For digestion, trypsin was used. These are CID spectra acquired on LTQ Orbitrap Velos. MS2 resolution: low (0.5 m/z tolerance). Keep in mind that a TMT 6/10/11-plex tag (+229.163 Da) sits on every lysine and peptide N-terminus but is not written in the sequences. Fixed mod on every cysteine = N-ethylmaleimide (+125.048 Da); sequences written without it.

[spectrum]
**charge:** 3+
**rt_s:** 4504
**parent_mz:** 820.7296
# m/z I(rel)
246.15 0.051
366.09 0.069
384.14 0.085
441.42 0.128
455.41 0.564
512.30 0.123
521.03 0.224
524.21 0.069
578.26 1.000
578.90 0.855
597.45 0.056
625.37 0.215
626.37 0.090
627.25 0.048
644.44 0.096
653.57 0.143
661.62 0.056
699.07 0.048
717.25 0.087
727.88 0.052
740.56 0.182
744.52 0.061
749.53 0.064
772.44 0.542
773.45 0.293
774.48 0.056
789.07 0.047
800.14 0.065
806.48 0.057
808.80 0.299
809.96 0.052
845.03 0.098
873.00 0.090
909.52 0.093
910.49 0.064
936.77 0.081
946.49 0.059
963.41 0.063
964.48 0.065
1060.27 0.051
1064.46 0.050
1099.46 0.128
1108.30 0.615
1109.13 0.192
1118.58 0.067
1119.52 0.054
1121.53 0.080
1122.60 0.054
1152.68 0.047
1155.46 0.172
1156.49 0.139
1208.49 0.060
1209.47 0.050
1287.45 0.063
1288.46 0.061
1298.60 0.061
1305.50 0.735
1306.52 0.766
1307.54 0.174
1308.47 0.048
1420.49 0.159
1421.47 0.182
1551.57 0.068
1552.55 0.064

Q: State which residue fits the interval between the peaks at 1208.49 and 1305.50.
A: The difference is 97.01, which corresponds to proline (P), residue mass 97.05.

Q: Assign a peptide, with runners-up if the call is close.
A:
* GPQLFHMDPSGTFVQCDAR, 99%

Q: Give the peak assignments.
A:
y2	246.15
b2	384.14
b6++	455.41
b3	512.30
b7++	521.03
b8++	578.26
a4	597.45
b4	625.37
b4 iso1	626.37
y11-H2O++ or y16-H2O+++	644.44
y11++	653.57
b11++	699.07
y5	717.25
b12-H2O++	740.56
a5	744.52
b12++	749.53
b5	772.44
b5 iso1	773.45
y14++	845.03
b6	909.52
b6 iso1	910.49
b15++	936.77
y7-NH3	946.49
y7	963.41
y8	1064.46
b17-NH3++ or b17-H2O++	1099.46
b17++	1108.30
y9	1121.53
y9 iso1	1122.60
b8	1155.46
b8 iso1	1156.49
y10	1208.49
y10 iso1	1209.47
y11	1305.50
y12	1420.49
y13	1551.57
y13 iso1	1552.55

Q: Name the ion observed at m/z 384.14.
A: m/z 384.14 represents b2, namely the first 2 residues (GP), charge 1+.

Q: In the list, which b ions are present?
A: b2, b3, b4, b5, b6, b7, b8, b11, b12, b15 and b17.

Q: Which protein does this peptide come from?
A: Proteasome subunit alpha type-5 (Psma5, Q9Z2U1), residues 150 to 168.

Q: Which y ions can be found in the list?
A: y2, y5, y7, y8, y9, y10, y11, y12, y13 and y14.